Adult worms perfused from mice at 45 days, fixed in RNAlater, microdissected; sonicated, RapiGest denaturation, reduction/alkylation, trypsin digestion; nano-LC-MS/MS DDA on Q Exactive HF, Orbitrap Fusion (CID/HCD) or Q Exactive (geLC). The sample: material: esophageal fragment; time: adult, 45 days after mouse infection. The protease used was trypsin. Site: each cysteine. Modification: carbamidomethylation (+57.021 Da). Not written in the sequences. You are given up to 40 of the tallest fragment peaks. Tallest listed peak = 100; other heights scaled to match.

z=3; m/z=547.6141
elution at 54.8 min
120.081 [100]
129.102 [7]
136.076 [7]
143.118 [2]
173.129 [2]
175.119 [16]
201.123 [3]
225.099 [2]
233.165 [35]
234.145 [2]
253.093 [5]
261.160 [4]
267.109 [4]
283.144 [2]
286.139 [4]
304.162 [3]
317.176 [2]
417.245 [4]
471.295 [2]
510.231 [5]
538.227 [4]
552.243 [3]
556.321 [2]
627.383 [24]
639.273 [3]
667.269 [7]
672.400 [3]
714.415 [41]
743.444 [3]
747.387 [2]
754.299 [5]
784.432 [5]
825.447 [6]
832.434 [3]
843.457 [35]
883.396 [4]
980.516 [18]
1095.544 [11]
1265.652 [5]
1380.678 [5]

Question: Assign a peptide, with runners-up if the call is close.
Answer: FLDGLDHESPILER
P(correct): 99%
Could also be: nothing close

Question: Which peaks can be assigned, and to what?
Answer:
120.08,imm(F)
175.12,y1
225.10,int. DH-28
233.17,a2
253.09,int. DH
261.16,b2
267.11,int. HE
286.14,int. LDG
304.16,y2
417.25,y3
627.38,y5
714.42,y6
747.39,y13(2+)
825.45,y7-18
843.46,y7
980.52,y8
1095.54,y9
1265.65,y11
1380.68,y12